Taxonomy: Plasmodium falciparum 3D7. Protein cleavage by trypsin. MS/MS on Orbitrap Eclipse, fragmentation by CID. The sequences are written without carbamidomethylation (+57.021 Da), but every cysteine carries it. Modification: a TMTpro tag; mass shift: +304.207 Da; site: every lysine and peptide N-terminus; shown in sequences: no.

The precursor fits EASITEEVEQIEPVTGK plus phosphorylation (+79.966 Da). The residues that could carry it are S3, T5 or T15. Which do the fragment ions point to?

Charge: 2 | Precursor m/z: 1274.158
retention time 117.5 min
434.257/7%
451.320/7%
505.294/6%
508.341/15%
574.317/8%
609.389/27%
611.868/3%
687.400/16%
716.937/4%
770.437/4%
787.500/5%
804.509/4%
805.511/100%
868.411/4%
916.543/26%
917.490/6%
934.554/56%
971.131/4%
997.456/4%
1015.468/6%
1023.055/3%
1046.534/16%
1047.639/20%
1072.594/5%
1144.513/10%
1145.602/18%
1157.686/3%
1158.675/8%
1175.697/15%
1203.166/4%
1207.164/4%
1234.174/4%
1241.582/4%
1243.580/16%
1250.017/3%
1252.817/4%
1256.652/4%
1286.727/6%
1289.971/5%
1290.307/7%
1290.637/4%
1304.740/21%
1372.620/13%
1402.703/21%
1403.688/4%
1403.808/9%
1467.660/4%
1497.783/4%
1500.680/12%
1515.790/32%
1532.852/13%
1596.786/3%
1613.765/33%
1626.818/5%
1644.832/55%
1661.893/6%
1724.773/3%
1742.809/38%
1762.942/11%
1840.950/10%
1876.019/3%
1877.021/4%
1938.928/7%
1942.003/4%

The peptide is EAS[Phospho]ITEEVEQIEPVTGK; the site is S3. There is a fit between y13 at 1762.942 and y14 at 1876.019 and S3, and none between y13 at 1762.942 and y14 at 1876.019 and T5. y5 at 805.511, y6 at 934.554 and b12 at 1742.809: consistent with S3, not with T15.

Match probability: 0.99
Fragment ions: y1 451.320 | y2 508.341 | y3 609.389 | y5 805.511 | y6 934.554 | y7 1047.639 | y8 1175.697 | y9 1304.740 | y10 1403.808 | y11 1532.852 | y12 1661.893 | y13 1762.942 | y14 1876.019 | b1 434.257 | b2 505.294 | b6 1015.468 | b7 1144.513 | b8 1243.580 | b9 1372.620 | b10 1500.680 | b11 1613.765 | b12 1742.809 | b14 1938.928 | y5-H2O 787.500 | y6-H2O 916.543 | y8-H2O 1157.686 | y8-NH3 1158.675 | y9-H2O 1286.727 | b3-H3PO4 574.317 | b4-H3PO4 687.400 | b5-H2O 868.411 | b6-H3PO4 917.490 | b6-H2O 997.456 | b7-H3PO4 1046.534 | b8-H3PO4 1145.602 | b10-H3PO4 1402.703 | b11-H3PO4 1515.790 | b12-H3PO4 1644.832 | b14-H3PO4 1840.950 | b15-H3PO4 1942.003 | y14 13C 1877.021